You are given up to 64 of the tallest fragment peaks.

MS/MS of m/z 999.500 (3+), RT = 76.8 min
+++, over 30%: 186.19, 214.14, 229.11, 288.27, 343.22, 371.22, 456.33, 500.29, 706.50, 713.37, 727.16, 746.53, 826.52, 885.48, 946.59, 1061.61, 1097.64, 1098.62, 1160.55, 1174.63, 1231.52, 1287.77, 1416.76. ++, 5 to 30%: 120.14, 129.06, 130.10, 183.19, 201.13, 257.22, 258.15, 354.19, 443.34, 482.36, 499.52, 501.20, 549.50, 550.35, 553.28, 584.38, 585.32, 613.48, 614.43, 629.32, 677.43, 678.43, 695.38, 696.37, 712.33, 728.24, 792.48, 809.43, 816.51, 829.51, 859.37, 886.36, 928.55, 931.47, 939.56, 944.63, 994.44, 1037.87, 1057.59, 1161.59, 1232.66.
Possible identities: {"[+57.0215]-RPTDTQELVQQVLSLATQDSDNPDLR": 0.70, "RPTDTQE[+57.0215]LVQQVLSLATQDSDNPDLR": 0.10}
These differ only in where the modification sits.
Measured neutral mass: 2995.478 Da
Fragment ions under the best match: 288.27 -> y2 +LR; 500.29 -> y4 +PD; 816.51 -> y7 +SDN; 931.47 -> y8 +D; 1160.55 -> y10 +TQ; 1231.52 -> y11 +A; 214.14 -> b1 +[+57.0215]-R; 885.48 -> b7; 443.34 -> b7^2+; 1097.64 -> b9 +LV; 549.50 -> b9^2+; 613.48 -> b10^2+ +Q; 677.43 -> b11^2+ +Q; 727.16 -> b12^2+ +V; 482.36 -> y4-18; 712.33 -> y6-17; 186.19 -> a1; 501.20 -> y4 M+1; 886.36 -> b7 M+1; 1098.62 -> b9 M+1; 1161.59 -> y10 M+1; 1232.66 -> y11 M+1

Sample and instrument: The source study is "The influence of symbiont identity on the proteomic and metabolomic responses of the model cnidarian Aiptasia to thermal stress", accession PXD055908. The sample was sourced from Exaiptasia diaphana. Sample conditions: material: host tissue fraction (symbionts removed). Digest: trypsin. Precursors were fragmented using HCD; instrument: Orbitrap Fusion Lumos. Fragment tolerance: 0.5 m/z.